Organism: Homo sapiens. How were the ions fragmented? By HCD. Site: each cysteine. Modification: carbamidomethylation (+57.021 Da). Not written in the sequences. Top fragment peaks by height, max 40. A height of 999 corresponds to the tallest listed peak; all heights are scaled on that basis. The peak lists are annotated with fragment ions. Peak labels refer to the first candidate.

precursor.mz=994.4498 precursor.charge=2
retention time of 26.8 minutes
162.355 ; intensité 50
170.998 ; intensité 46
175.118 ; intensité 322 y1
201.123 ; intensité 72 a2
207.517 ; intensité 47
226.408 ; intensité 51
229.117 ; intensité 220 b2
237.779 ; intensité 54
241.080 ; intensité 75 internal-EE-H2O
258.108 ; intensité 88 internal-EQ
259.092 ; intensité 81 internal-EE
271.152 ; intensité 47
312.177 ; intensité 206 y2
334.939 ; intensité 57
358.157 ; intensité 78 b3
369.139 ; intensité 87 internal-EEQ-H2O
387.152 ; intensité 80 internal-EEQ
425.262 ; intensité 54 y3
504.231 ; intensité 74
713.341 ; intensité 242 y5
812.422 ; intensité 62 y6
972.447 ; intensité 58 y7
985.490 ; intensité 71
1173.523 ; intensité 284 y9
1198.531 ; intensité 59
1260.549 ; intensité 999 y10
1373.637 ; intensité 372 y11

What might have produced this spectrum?
VEEEQLSSNCVCQIHR
Estimated confidence: 99%
Lower-ranked matches: none

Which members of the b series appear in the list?
b2 and b3.